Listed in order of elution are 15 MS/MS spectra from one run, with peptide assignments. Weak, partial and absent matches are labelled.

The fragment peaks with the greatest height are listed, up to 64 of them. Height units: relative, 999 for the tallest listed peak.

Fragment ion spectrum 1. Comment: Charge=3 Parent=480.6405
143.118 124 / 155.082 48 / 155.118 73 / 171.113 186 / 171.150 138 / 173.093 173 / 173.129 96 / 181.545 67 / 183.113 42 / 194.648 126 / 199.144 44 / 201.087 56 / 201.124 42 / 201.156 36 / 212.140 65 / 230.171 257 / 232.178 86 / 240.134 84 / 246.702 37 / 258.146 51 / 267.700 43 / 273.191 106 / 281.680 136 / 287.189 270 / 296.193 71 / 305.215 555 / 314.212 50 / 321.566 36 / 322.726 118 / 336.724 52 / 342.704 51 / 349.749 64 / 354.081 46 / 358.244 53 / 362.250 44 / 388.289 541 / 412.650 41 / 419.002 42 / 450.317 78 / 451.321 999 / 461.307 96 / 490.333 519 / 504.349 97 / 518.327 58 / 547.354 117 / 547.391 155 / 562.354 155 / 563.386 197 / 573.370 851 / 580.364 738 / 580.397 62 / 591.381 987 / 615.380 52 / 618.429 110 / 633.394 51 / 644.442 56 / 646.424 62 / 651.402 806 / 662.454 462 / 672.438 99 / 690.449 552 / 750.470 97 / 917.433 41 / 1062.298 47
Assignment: K[+304.2071]GTVVAEK[+304.2071], good, 95%
Precursor error: -0.5 ppm; Stretches of unproven order: K1-G2
Labelled peaks:
* 451.321 = y1
* 580.364 = y2
* 651.402 = y3
* 750.470 = y4
* 490.333 = b2
* 591.381 = b3
* 296.193 = b3^2+
* 690.449 = b4
* 562.354 = y2-H2O
* 281.680 = y2-H2O^2+
* 633.394 = y3-H2O
* 573.370 = b3-H2O
* 287.189 = b3-H2O^2+
* 672.438 = b4-H2O
* 336.724 = b4-H2O^2+
* 563.386 = a3
* 662.454 = a4
* 143.118 = VA-CO internal
* 171.113 = VA internal
* 171.150 = VV-CO internal
* 173.093 = AE-CO internal
* 173.129 = TV-CO internal
* 183.113 = TV-H2O internal
* 199.144 = VV internal
* 201.087 = AE internal
* 201.124 = TV internal
* 240.134 = GTV-H2O internal
* 258.146 = GTV internal
* 305.215 = whole tag

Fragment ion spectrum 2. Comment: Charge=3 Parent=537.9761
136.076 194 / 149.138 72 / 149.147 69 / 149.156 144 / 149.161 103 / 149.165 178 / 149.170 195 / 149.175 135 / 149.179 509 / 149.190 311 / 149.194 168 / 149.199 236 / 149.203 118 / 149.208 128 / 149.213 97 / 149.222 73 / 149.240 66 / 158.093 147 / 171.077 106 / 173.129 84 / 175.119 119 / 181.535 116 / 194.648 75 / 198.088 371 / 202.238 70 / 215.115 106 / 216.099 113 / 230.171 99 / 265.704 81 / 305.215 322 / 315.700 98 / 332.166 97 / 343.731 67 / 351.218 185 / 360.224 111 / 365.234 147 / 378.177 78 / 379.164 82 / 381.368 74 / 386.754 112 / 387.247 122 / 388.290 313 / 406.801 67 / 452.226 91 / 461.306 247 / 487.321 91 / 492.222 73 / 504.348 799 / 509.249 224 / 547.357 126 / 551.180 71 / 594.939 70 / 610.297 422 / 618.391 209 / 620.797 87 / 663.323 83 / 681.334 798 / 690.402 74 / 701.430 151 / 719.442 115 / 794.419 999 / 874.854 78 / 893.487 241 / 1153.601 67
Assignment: AK[+304.2071]NTVIATGGYGR, firm, 99%
Precursor error: -0.0 ppm; Stretches of unproven order: A1-K2, G10-G12
Labelled peaks:
* 175.119 = y1
* 452.226 = y4
* 509.249 = y5
* 610.297 = y6
* 681.334 = y7
* 794.419 = y8
* 893.487 = y9
* 504.348 = b2
* 618.391 = b3
* 719.442 = b4
* 360.224 = b4^2+
* 158.093 = y1-NH3
* 215.115 = y2-NH3
* 378.177 = y3-NH3
* 492.222 = y5-NH3
* 663.323 = y7-H2O
* 332.166 = y7-H2O^2+
* 487.321 = b2-NH3
* 701.430 = b4-H2O
* 351.218 = b4-H2O^2+
* 198.088 = NT-H2O internal
* 216.099 = NT internal
* 379.164 = TGGY internal
* 547.357 = K[+304.2071]N internal
* 136.076 = immonium Y
* 305.215 = whole tag

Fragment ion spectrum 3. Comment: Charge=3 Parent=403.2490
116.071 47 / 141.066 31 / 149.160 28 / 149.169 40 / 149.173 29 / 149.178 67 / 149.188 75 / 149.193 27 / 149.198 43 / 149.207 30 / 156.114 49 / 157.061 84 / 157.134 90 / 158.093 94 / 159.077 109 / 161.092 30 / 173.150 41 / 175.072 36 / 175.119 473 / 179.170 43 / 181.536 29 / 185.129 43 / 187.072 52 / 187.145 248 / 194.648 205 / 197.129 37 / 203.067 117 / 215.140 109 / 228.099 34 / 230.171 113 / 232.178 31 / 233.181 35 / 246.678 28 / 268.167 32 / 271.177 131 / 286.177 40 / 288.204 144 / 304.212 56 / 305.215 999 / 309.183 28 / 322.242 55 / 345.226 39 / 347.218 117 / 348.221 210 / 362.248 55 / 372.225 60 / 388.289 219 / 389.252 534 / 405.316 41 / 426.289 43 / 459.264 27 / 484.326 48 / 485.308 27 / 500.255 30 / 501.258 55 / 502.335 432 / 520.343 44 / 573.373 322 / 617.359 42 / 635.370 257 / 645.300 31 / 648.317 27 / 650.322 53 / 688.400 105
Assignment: K[+304.2071]SDALTLR, fair, 65% or [+304.2071]-KSDALTLR, speculative, 30%
Localization is not certain.
Labelled peaks (best match):
* 175.119 = y1
* 288.204 = y2
* 389.252 = y3
* 502.335 = y4
* 573.373 = y5
* 688.400 = y6
* 520.343 = b2
* 635.370 = b3
* 158.093 = y1-NH3
* 271.177 = y2-NH3
* 372.225 = y3-NH3
* 484.326 = y4-H2O
* 485.308 = y4-NH3
* 617.359 = b3-H2O
* 309.183 = b3-H2O^2+
* 405.316 = a1
* 157.134 = AL-CO internal
* 159.077 = DA-CO internal
* 175.072 = SD-CO internal
* 185.129 = AL internal
* 187.072 = DA internal
* 187.145 = LT-CO internal
* 197.129 = LT-H2O internal
* 203.067 = SD internal
* 215.140 = LT internal
* 268.167 = ALT-H2O internal
* 286.177 = ALT internal
* 305.215 = whole tag

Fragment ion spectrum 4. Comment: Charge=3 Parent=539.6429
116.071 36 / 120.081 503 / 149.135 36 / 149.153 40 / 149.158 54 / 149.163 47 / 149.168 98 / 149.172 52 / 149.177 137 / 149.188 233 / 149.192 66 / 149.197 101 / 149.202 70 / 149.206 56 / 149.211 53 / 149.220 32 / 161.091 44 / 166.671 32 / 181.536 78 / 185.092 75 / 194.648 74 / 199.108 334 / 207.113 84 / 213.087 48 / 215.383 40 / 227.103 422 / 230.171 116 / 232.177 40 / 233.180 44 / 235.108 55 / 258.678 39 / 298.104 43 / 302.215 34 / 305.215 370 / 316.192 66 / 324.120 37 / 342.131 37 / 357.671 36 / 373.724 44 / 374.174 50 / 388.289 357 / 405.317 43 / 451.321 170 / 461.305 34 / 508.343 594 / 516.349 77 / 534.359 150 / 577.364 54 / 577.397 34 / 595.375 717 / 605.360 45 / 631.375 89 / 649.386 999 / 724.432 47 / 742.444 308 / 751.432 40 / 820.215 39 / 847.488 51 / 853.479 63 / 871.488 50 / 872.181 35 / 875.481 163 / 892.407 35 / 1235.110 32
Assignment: K[+304.2071]TDPEFSGK[+304.2071], good, 90% or [+304.2071]-KTDPEFSGK[+304.2071], speculative, 5%
Localization is not certain.
Precursor error: +0.1 ppm; Stretches of unproven order: K1-T2
Labelled peaks (best match):
* 451.321 = y1
* 508.343 = y2
* 595.375 = y3
* 742.444 = y4
* 871.488 = y5
* 534.359 = b2
* 649.386 = b3
* 373.724 = b4^2+
* 875.481 = b5
* 577.364 = y3-H2O
* 724.432 = y4-H2O
* 853.479 = y5-H2O
* 516.349 = b2-H2O
* 258.678 = b2-H2O^2+
* 631.375 = b3-H2O
* 316.192 = b3-H2O^2+
* 405.317 = a1
* 847.488 = a5
* 185.092 = DP-CO internal
* 199.108 = PE-CO internal
* 207.113 = FS-CO internal
* 213.087 = DP internal
* 227.103 = PE internal
* 235.108 = FS internal
* 324.120 = DPE-H2O internal
* 342.131 = DPE internal
* 374.174 = PEF internal
* 120.081 = immonium F
* 305.215 = whole tag

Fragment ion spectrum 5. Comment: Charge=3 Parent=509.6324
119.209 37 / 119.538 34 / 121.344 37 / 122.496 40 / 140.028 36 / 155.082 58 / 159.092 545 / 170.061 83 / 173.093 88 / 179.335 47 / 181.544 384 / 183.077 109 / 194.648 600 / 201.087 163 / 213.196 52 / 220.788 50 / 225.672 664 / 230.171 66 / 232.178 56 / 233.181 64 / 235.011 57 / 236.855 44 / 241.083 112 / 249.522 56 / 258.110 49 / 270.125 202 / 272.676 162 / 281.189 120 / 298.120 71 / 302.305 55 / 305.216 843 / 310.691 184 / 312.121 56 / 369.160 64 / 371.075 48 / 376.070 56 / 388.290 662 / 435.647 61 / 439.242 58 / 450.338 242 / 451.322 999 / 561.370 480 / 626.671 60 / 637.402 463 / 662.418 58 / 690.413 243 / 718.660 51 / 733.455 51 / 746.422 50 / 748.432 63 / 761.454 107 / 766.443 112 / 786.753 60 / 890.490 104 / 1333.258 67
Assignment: K[+304.2071]QEAEWK[+304.2071], fair, 70% or anything else, speculative, 30%
Labelled peaks:
* 451.322 = y1
* 637.402 = y2
* 766.443 = y3
* 561.370 = b2
* 281.189 = b2^2+
* 690.413 = b3
* 761.454 = b4
* 890.490 = b5
* 310.691 = y2-NH3^2+
* 748.432 = y3-H2O
* 272.676 = b2-NH3^2+
* 662.418 = a3
* 733.455 = a4
* 159.092 = immonium W
* 305.216 = whole tag

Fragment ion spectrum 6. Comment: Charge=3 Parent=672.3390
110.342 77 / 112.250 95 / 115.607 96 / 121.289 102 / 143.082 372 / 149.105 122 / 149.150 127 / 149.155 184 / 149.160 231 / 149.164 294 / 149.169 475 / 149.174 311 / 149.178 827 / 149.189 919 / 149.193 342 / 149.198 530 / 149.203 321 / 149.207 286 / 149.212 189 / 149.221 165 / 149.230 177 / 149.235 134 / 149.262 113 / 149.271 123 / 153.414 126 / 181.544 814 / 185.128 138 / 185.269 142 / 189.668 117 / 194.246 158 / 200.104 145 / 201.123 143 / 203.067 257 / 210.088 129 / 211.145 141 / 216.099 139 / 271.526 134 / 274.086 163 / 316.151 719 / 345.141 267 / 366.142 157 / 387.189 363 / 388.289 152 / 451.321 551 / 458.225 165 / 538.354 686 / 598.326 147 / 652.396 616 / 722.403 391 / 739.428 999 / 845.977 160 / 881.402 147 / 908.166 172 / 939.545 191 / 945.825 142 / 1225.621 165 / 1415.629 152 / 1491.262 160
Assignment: SDIAAAQQSGM[+15.9949]SLSNSK[+304.2071], firm, 99%
Precursor error: -0.5 ppm; Stretches of unproven order: S1-D2, A6-M11, S12-L13
Labelled peaks:
* 451.321 = y1
* 538.354 = y2
* 652.396 = y3
* 739.428 = y4
* 939.545 = y6
* 203.067 = b2
* 316.151 = b3
* 387.189 = b4
* 458.225 = b5
* 722.403 = y4-NH3

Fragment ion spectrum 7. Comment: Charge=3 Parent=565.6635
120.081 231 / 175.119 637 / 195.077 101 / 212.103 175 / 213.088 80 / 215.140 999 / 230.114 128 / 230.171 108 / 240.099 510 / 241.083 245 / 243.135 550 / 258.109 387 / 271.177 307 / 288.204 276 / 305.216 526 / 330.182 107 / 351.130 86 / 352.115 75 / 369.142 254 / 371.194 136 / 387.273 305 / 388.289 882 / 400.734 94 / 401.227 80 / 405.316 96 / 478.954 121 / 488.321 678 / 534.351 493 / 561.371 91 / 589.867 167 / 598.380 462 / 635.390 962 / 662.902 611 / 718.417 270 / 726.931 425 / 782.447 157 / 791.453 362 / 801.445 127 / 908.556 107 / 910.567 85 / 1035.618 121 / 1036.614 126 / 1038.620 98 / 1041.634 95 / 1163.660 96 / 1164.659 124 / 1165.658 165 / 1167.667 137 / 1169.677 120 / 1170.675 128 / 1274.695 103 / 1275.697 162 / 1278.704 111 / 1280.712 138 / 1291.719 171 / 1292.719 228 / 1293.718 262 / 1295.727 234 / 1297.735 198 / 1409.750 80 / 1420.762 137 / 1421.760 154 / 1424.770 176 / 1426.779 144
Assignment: IEQEQK[+304.2071]FTVIR, firm, 99%
Precursor error: -0.1 ppm; Stretches of unproven order: none
Labelled peaks:
* 175.119 = y1
* 288.204 = y2
* 387.273 = y3
* 488.321 = y4
* 635.390 = y5
* 534.351 = y6^2+
* 598.380 = y7^2+
* 662.902 = y8^2+
* 726.931 = y9^2+
* 791.453 = y10^2+
* 243.135 = b2
* 371.194 = b3
* 271.177 = y2-NH3
* 589.867 = y7-NH3^2+
* 718.417 = y9-NH3^2+
* 782.447 = y10-H2O^2+
* 215.140 = a2
* 230.114 = EQ-CO internal
* 240.099 = EQ-H2O internal
* 258.109 = EQ internal
* 561.371 = QK[+304.2071] internal
* 120.081 = immonium F
* 305.216 = whole tag

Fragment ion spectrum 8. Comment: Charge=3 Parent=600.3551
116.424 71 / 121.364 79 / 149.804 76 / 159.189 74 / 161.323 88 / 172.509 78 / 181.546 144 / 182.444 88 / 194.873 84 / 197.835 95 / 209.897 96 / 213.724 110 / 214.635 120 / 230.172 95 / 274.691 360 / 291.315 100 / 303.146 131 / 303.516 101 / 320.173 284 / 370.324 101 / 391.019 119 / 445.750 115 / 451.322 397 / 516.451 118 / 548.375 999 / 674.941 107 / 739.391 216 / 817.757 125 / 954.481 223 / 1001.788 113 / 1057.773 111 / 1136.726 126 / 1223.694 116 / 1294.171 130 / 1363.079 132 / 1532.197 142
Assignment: YRPPPQTNLLAPK[+304.2071], good, 85% or anything else, speculative, 15%
Precursor error: +0.5 ppm; Stretches of unproven order: Y1-R2, P3-Q6, T7-N8, L9-A11
Labelled peaks:
* 451.322 = y1
* 548.375 = y2
* 274.691 = y2^2+
* 320.173 = b2
* 739.391 = b6
* 954.481 = b8
* 303.146 = b2-NH3

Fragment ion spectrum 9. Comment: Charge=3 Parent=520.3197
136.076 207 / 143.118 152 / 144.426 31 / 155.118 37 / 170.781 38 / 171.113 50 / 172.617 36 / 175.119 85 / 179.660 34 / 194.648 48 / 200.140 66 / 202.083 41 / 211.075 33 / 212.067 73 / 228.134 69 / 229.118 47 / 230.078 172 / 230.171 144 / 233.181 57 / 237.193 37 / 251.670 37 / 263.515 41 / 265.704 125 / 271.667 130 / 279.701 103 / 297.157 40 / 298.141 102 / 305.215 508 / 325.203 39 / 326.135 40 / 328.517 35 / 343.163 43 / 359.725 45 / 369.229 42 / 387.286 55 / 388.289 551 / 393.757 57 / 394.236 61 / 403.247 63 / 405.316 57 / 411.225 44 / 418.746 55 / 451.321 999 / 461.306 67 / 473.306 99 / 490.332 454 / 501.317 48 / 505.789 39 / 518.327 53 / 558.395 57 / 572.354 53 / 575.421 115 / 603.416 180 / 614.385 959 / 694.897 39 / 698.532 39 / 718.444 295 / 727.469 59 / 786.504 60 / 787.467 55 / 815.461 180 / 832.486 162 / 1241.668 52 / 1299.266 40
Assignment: K[+304.2071]GLDNLYK[+304.2071], fair, 80% or [+304.2071]-KGLDNLYK[+304.2071], speculative, 10%
Localization is not certain.
Labelled peaks (best match):
* 451.321 = y1
* 614.385 = y2
* 727.469 = y3
* 490.332 = b2
* 603.416 = b3
* 718.444 = b4
* 359.725 = b4^2+
* 832.486 = b5
* 473.306 = b2-NH3
* 815.461 = b5-NH3
* 405.316 = a1
* 575.421 = a3
* 143.118 = GL-CO internal
* 171.113 = GL internal
* 200.140 = NL-CO internal
* 202.083 = DN-CO internal
* 228.134 = NL internal
* 229.118 = LD internal
* 230.078 = DN internal
* 343.163 = LDN internal
* 136.076 = immonium Y
* 305.215 = whole tag

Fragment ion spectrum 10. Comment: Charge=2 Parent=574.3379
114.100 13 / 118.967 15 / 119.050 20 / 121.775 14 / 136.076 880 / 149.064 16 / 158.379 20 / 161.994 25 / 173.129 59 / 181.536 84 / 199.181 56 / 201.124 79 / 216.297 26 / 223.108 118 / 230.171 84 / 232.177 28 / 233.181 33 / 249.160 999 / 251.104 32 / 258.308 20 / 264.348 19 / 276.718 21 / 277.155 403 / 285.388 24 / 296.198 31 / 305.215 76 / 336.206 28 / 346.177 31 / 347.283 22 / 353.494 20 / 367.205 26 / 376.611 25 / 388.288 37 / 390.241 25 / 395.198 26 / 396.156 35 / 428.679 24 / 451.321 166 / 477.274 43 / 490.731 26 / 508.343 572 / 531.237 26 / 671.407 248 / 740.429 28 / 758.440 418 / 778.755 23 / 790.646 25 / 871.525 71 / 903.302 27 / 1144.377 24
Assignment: YLISYGK[+304.2071], firm, 98%
Precursor error: +0.3 ppm; Stretches of unproven order: Y1-L2
Labelled peaks:
* 451.321 = y1
* 508.343 = y2
* 671.407 = y3
* 758.440 = y4
* 871.525 = y5
* 277.155 = b2
* 390.241 = b3
* 477.274 = b4
* 740.429 = y4-H2O
* 249.160 = a2
* 173.129 = IS-CO internal
* 201.124 = IS internal
* 223.108 = SY-CO internal
* 251.104 = SY internal
* 136.076 = immonium Y
* 305.215 = whole tag

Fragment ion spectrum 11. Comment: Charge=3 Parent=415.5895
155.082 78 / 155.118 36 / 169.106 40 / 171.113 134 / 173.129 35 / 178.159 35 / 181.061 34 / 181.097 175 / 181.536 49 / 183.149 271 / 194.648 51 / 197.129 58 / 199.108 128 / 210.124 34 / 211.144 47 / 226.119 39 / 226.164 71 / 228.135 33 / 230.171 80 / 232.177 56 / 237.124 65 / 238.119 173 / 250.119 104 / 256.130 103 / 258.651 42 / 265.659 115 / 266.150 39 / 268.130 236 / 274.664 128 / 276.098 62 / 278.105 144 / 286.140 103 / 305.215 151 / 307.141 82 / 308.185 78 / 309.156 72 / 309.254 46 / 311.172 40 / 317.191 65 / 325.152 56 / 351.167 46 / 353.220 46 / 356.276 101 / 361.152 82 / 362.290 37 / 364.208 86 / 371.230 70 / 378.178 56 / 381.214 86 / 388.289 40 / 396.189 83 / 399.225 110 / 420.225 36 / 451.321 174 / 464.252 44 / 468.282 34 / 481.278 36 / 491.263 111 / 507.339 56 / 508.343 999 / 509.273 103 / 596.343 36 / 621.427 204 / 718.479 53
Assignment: AGPTSLPLGK[+304.2071], firm, 99%
Precursor error: +0.5 ppm; Stretches of unproven order: A1-P3, T4-L6
Labelled peaks:
* 451.321 = y1
* 226.164 = y1^2+
* 508.343 = y2
* 621.427 = y3
* 718.479 = y4
* 226.119 = b3
* 309.156 = b4-H2O
* 396.189 = b5-H2O
* 509.273 = b6-H2O
* 238.119 = GPT-H2O internal
* 256.130 = GPT internal
* 268.130 = PTS-H2O internal
* 286.140 = PTS internal
* 399.225 = PTSL internal
* 305.215 = whole tag

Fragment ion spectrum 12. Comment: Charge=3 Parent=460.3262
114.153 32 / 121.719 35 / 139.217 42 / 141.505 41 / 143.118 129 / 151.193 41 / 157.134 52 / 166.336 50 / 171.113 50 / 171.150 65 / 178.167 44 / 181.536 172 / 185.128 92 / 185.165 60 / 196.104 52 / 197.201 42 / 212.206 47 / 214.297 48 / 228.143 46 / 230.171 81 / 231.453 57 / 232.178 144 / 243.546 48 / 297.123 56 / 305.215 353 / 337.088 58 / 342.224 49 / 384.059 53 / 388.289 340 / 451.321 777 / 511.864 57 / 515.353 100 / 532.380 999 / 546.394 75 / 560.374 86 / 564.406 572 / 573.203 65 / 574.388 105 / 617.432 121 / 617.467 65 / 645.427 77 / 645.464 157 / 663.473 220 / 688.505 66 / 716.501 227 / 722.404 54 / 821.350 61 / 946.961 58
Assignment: VK[+304.2071]LAVLK[+304.2071], firm, 98%
Precursor error: -0.1 ppm; Stretches of unproven order: V1-K2
Labelled peaks:
* 451.321 = y1
* 564.406 = y2
* 663.473 = y3
* 532.380 = b2
* 645.464 = b3
* 716.501 = b4
* 546.394 = y2-H2O
* 515.353 = b2-NH3
* 617.467 = a3
* 688.505 = a4
* 143.118 = AV-CO internal
* 157.134 = LA-CO internal
* 171.113 = AV internal
* 185.128 = LA internal
* 617.432 = K[+304.2071]LA internal
* 305.215 = whole tag

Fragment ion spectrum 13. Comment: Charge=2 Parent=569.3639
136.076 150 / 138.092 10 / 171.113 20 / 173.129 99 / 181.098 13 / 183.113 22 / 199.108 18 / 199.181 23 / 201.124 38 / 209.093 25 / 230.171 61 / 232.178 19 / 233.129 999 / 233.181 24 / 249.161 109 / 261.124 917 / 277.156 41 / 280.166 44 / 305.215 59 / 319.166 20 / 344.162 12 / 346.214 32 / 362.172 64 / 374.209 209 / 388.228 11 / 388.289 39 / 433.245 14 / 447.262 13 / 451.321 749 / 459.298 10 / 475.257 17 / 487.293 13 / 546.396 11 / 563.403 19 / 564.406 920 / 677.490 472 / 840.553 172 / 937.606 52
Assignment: VTPYILK[+304.2071], firm, 99%
Precursor error: +0.2 ppm; Stretches of unproven order: V1-T2
Labelled peaks:
* 451.321 = y1
* 564.406 = y2
* 677.490 = y3
* 840.553 = y4
* 937.606 = y5
* 201.124 = b2
* 546.396 = y2-H2O
* 183.113 = b2-H2O
* 280.166 = b3-H2O
* 173.129 = a2
* 171.113 = TP-CO internal
* 181.098 = TP-H2O internal
* 199.108 = TP internal
* 233.129 = PY-CO internal
* 249.161 = YI-CO internal
* 261.124 = PY internal
* 277.156 = YI internal
* 344.162 = TPY-H2O internal
* 362.172 = TPY internal
* 374.209 = PYI internal
* 475.257 = TPYI internal
* 487.293 = PYIL internal
* 136.076 = immonium Y
* 305.215 = whole tag

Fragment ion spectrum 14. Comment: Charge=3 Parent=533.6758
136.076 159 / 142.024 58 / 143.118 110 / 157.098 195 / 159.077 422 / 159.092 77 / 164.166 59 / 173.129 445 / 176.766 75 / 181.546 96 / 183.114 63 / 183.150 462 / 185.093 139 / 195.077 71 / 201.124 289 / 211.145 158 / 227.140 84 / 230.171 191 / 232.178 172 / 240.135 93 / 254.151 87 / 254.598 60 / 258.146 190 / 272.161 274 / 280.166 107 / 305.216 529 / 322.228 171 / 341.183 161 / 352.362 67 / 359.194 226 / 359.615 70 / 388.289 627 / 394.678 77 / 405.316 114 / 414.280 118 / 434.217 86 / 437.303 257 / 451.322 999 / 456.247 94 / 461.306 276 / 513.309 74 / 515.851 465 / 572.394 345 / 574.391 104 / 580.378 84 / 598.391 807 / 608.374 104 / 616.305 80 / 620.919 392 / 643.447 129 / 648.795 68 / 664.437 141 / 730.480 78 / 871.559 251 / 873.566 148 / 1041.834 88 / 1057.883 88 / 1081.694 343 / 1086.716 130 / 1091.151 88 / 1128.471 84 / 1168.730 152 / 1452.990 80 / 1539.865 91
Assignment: TGLSPLK[+304.2071]FK[+304.2071], firm, 99%
Precursor error: +0.2 ppm; Stretches of unproven order: T1-G2
Labelled peaks:
* 451.322 = y1
* 598.391 = y2
* 515.851 = y3^2+
* 572.394 = y4^2+
* 620.919 = y5^2+
* 664.437 = y6^2+
* 159.077 = b2
* 272.161 = b3
* 359.194 = b4
* 456.247 = b5
* 580.378 = y2-H2O
* 254.151 = b3-H2O
* 341.183 = b4-H2O
* 240.135 = GLS-H2O internal
* 258.146 = GLS internal
* 643.447 = PLK[+304.2071] internal
* 730.480 = SPLK[+304.2071] internal
* 305.216 = whole tag

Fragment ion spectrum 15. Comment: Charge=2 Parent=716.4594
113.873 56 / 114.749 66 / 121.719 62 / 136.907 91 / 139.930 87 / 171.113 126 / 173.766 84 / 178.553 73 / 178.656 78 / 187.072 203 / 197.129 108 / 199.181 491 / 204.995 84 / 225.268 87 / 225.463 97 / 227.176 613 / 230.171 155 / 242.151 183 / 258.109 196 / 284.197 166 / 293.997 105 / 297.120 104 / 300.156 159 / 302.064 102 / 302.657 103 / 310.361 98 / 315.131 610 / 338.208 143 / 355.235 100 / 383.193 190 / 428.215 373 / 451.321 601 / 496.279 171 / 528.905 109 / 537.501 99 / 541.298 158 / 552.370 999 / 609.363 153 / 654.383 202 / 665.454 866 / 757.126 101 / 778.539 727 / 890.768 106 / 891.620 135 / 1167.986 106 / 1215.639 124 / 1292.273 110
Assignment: LLGEQIILTK[+304.2071], firm, 99%
Precursor error: +0.7 ppm; Stretches of unproven order: E4-Q5
Labelled peaks:
* 451.321 = y1
* 552.370 = y2
* 665.454 = y3
* 778.539 = y4
* 891.620 = y5
* 227.176 = b2
* 284.197 = b3
* 541.298 = b5
* 654.383 = b6
* 199.181 = a2
* 171.113 = LG internal
* 187.072 = GE internal
* 242.151 = QI internal
* 258.109 = EQ internal
* 297.120 = GEQ-H2O internal
* 300.156 = LGE internal
* 315.131 = GEQ internal
* 355.235 = QII internal
* 428.215 = LGEQ internal

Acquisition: Taxonomy: Mus musculus. Cortex synaptic (Triton-insoluble) fraction; urea/thiourea extraction, barocycler trypsin digestion, TMTpro 16plex labelling, high-pH reversed-phase fractionation with concatenation; nanoLC C18 on Orbitrap Eclipse with FAIMS (CV -45/-60/-75), HCD MS2. Conditions of this sample: strain: Ts65Dn x B6C3F1 offspring; material: cerebral cortex synaptic fraction; extract: Triton-insoluble synaptic fraction. Proteins were digested with trypsin.